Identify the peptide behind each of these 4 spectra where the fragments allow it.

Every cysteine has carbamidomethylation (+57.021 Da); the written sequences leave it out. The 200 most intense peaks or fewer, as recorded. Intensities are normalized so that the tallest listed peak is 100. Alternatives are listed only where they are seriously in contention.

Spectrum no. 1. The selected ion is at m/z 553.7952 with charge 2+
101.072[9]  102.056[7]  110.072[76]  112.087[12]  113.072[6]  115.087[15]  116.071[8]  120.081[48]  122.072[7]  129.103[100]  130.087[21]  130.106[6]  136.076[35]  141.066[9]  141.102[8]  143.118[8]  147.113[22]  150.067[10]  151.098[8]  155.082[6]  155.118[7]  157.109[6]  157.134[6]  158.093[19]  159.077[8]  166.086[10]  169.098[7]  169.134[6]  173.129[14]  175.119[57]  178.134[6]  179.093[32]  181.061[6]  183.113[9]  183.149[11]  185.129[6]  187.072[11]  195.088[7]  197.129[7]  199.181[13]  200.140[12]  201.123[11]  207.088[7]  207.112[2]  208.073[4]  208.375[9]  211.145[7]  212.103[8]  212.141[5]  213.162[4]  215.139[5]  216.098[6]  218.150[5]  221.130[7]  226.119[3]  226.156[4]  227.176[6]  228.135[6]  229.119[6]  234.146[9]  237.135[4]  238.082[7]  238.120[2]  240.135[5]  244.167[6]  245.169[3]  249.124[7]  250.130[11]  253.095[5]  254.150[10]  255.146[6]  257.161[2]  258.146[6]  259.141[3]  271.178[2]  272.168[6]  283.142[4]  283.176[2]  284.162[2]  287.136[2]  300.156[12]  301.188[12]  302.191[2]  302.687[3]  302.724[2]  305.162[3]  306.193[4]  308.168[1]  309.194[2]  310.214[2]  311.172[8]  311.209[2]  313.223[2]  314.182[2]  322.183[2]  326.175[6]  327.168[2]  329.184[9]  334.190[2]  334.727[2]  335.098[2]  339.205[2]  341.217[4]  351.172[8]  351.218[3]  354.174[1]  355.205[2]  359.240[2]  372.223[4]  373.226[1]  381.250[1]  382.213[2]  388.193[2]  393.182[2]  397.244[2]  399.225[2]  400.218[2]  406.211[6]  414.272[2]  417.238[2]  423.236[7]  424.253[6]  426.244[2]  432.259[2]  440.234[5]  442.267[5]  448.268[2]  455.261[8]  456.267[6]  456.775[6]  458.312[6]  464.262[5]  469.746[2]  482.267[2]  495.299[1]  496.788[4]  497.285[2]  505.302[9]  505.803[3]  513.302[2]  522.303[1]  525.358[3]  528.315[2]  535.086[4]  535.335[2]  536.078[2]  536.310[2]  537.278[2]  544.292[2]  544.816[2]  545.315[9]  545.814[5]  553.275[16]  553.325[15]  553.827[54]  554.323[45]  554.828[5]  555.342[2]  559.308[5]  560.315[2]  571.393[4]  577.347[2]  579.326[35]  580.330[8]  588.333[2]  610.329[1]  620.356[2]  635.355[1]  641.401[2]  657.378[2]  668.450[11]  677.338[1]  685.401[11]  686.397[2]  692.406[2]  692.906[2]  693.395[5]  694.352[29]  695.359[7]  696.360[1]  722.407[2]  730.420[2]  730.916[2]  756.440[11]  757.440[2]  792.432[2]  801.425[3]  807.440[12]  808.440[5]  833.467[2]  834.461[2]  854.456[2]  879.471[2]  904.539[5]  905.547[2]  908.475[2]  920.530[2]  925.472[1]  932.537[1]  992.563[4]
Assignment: ADLLDGVTFR, 0.99
Ion assignments: y1 = 175.12; immonium F = 120.08; y5 = 579.33; y6 = 694.35; y1-NH3 = 158.09; b3 = 300.16; immonium R-NH3 = 112.09; y7 = 807.44; b2 = 187.07; y5 13C = 580.33; a2 = 159.08; y3 = 423.24; y6 13C = 695.36; y3-NH3 = 406.21; internal GVT = 258.15; y1-H2O = 157.11; internal GVT-H2O = 240.14; y7 13C = 808.44; y2-NH3 = 305.16; y8 = 920.53; internal LLDG = 399.23; y6 13C2 = 696.36; y4 = 522.30

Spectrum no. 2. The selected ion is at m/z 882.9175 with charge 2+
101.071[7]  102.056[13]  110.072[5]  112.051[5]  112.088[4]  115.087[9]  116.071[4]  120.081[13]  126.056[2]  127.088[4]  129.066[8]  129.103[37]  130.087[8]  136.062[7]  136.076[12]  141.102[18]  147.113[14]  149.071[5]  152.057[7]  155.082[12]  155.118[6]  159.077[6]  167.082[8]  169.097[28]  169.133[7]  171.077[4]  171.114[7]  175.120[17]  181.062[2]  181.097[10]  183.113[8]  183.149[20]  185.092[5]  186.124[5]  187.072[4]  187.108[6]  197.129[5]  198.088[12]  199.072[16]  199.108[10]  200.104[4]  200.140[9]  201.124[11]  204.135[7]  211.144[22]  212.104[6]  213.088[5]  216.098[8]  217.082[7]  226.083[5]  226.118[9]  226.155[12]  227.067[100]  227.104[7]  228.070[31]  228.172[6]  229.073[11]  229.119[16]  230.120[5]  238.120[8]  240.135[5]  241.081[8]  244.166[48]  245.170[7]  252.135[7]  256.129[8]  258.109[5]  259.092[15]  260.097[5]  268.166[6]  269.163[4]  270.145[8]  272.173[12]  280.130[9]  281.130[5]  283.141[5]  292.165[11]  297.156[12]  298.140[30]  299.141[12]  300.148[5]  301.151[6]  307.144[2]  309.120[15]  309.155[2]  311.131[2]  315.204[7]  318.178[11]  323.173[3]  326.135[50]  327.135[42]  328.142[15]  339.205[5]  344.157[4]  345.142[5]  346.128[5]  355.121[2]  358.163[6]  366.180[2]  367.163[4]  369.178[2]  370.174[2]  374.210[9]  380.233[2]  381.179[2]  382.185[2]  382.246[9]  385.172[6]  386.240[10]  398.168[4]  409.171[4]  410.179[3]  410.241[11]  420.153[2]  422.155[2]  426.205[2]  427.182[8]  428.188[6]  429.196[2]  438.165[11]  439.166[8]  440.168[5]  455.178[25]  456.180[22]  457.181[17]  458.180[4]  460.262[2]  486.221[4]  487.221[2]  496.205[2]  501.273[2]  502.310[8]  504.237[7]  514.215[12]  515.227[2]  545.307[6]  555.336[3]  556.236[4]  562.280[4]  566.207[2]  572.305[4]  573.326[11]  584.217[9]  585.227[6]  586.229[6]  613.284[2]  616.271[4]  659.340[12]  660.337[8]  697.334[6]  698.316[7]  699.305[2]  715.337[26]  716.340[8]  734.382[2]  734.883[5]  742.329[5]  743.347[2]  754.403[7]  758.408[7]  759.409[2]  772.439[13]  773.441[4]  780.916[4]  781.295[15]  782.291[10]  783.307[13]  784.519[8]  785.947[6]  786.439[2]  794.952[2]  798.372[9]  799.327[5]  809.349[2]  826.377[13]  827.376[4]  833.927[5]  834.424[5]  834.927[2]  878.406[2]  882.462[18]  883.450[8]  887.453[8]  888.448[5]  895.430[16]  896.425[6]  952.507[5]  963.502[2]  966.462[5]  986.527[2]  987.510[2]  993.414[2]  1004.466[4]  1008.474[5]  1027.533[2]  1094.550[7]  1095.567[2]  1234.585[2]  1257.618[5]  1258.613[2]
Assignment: AGAPLYKAPT[+79.9663]PNGENGK, 0.99
Ion assignments: y1-H2O = 129.10; y7 = 715.34; y9-H3PO4 = 895.43; y1 = 147.11; b8 = 772.44; immonium E = 102.06; b4 = 297.16; immonium Y = 136.08; b5 = 410.24; y3 = 318.18; y8-H3PO4 = 798.37; a5 = 382.25; b2 = 129.07; y7 13C = 716.34; y1-NH3 = 130.09; a2 = 101.07; y2 = 204.14; y7-NH3 = 698.32; y5 = 504.24; y7-H2O = 697.33; y2-NH3 = 187.11; y3-NH3 = 301.15; y12-H3PO4 = 1257.62; p-H3PO4 2+ = 833.93; p-H3PO4 2+ 13C = 834.42; y2-H2O = 186.12; y10-H3PO4 = 966.46; a4 = 269.16; b3 = 200.10; b8 13C = 773.44; y14-H3PO4 2+ = 734.38; p-H3PO4 2+ 13C2 = 834.93; y9 = 993.41; y12-H3PO4 13C = 1258.61

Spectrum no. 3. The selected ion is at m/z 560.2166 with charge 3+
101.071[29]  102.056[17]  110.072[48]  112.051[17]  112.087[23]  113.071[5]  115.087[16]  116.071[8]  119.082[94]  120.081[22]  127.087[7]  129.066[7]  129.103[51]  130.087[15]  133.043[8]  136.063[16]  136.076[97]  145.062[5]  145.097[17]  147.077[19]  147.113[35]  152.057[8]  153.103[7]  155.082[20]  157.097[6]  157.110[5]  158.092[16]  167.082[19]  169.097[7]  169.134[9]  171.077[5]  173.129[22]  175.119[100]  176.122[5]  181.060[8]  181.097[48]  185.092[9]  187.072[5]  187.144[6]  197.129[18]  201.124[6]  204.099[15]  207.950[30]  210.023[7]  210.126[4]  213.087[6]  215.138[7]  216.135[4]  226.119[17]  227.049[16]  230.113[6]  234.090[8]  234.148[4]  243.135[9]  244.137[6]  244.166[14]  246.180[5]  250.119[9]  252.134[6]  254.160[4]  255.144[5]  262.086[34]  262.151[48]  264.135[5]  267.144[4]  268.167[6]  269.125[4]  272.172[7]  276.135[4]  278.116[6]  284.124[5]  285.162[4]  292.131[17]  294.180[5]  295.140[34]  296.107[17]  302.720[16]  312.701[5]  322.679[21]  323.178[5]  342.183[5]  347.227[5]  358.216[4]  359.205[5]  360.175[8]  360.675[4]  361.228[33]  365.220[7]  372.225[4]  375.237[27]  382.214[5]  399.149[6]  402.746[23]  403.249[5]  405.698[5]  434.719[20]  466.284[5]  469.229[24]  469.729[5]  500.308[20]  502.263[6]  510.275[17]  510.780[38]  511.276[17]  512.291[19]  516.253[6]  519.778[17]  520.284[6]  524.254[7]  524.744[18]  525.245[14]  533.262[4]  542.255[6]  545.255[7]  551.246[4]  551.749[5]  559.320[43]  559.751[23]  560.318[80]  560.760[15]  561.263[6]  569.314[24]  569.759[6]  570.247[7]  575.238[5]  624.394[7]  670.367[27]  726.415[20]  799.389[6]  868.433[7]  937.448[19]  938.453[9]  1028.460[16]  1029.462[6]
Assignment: TCYQCS[+79.9663]ETGHISR, 0.98
Ion assignments: y1 = 175.12; immonium Y = 136.08; immonium H = 110.07; y2 = 262.15; b2 = 262.09; immonium Q = 101.07; y3 = 375.24; y6 = 670.37; y5 = 569.31; immonium R-NH3 = 112.09; y8-H3PO4 2+ = 434.72; y4 = 512.29; immonium E = 102.06; y9-H3PO4 = 1028.46; y1-NH3 = 158.09; a2 = 234.09; immonium C(cam) = 133.04; y8-H3PO4 = 868.43; y9-H3PO4 13C = 1029.46; y1-H2O = 157.11; y1 13C = 176.12; y5 2+ = 285.16

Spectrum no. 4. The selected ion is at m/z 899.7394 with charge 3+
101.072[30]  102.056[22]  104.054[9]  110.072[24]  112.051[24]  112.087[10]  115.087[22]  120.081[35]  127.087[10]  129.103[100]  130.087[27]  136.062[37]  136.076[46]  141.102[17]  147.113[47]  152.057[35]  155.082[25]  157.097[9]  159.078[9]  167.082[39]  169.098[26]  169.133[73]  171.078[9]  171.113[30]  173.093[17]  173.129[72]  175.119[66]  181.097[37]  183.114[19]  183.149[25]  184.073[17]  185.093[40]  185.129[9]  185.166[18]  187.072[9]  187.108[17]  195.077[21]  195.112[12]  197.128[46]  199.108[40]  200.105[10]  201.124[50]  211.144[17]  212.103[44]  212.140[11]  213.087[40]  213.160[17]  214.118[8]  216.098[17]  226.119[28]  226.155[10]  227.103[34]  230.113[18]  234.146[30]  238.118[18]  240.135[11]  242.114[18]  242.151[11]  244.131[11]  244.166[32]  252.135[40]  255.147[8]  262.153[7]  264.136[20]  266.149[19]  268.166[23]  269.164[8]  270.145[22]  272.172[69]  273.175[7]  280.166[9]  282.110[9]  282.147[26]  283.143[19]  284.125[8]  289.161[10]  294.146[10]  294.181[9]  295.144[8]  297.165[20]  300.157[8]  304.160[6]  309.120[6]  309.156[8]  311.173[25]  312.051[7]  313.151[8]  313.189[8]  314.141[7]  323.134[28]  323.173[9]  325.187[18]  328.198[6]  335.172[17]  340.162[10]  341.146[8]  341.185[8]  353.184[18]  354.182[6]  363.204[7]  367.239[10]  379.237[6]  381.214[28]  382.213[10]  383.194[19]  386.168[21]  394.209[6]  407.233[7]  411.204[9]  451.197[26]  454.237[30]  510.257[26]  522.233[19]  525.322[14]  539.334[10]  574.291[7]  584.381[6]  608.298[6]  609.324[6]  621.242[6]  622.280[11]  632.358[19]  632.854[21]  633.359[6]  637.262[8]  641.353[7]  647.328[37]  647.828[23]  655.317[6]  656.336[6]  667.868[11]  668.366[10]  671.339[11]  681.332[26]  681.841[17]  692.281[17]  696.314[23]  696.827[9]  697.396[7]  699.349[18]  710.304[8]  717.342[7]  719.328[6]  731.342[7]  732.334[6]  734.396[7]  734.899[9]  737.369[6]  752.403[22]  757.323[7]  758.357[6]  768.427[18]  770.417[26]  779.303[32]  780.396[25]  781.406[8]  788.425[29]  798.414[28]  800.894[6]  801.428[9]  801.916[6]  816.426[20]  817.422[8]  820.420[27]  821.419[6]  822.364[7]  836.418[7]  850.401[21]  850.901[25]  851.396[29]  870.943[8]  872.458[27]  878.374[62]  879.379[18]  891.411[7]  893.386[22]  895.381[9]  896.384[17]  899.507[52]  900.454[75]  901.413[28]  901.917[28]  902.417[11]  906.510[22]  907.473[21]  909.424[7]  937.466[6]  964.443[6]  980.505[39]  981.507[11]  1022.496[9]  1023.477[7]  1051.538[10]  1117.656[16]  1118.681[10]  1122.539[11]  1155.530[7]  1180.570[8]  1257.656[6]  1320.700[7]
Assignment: RESVS[+79.9663]ASVPPSAGPDSADSPNVEFSK, 0.45; else RES[+79.9663]VSASVPPSAGPDSADSPNVEFSK, 0.35; else RESVSAS[+79.9663]VPPSAGPDSADSPNVEFSK, 0.05; else other, 0.15
Ion assignments (best match): y1-H2O = 129.10; b8-H2O = 878.37; y1 = 147.11; immonium F = 120.08; b7-H2O = 779.30; y8 2+ = 454.24; y2 = 234.15; y3 = 381.21; y18 2+ = 901.41; y18 2+ 13C = 901.92; b8-H3PO4 = 798.41; y1-NH3 = 130.09; y7 = 820.42; y4 = 510.26; immonium E = 102.06; y6-H2O 2+ = 353.18; b7-H3PO4 = 699.35; b8-H2O 13C = 879.38; b8 = 896.38; b6-H2O = 692.28; y18 2+ 13C2 = 902.42; immonium R-NH3 = 112.09; y9 = 1022.50; y13 2+ = 696.83; y3-H2O = 363.20; y7 13C = 821.42; b5-H2O = 621.24; y5 = 609.32

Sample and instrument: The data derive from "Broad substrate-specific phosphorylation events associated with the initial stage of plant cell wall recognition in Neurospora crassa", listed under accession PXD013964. The sample derives from Neurospora crassa. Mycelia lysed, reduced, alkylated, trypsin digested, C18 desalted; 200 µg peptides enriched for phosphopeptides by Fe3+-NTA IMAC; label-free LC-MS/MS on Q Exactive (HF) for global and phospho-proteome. The digesting enzyme was trypsin.